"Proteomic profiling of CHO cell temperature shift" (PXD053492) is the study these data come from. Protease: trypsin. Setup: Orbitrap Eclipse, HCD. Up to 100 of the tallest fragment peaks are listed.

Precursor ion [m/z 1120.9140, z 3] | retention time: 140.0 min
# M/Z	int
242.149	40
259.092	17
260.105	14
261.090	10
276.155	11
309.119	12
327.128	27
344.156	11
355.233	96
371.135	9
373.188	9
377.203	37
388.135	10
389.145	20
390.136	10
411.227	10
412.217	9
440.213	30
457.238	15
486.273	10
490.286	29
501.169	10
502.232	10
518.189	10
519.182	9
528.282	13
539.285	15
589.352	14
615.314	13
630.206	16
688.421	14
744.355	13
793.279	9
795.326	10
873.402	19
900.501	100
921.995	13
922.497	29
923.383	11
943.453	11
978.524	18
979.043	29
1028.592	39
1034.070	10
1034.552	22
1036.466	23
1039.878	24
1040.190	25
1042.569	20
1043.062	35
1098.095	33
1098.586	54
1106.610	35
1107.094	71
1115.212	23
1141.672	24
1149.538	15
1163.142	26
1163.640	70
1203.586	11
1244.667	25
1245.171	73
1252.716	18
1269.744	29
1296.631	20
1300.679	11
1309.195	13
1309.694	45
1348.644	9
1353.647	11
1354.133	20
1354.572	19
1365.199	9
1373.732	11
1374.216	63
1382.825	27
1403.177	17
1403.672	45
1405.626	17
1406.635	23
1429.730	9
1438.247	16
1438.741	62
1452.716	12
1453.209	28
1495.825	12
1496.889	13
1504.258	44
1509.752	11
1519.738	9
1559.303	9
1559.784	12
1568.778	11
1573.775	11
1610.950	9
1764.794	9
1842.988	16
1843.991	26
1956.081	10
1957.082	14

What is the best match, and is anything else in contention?
ILQMEEEYIQQLCEDIIQLKPDVVITEK (high)

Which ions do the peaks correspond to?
{"276.155": "y2", "355.233": "b3", "373.188": "int. LQM", "377.203": "y3", "388.135": "int. EEE", "486.273": "b4", "490.286": "y4", "502.232": "int. LQME", "518.189": "int. QMEE", "589.352": "y5", "615.314": "b5", "688.421": "y6", "744.355": "b6", "873.402": "b7", "900.501": "y8", "921.995": "y16^2", "922.497": "y16^2 13C", "978.524": "y17^2", "1028.592": "y9", "1034.070": "y18-17^2", "1036.466": "b8", "1042.569": "y18^2", "1043.062": "y18^2 13C", "1098.095": "y19-17^2", "1106.610": "y19^2", "1141.672": "y10", "1149.538": "b9", "1163.142": "y20^2", "1163.640": "y20^2 13C", "1244.667": "y21^2", "1252.716": "y11-17", "1269.744": "y11", "1300.679": "y22-17^2", "1309.195": "y22^2", "1365.199": "y23-17^2", "1373.732": "y23^2", "1382.825": "y12", "1429.730": "y24-17^2", "1438.247": "y24^2", "1610.950": "y14", "1842.988": "y16", "1843.991": "y16 13C", "1956.081": "y17", "1957.082": "y17 13C"}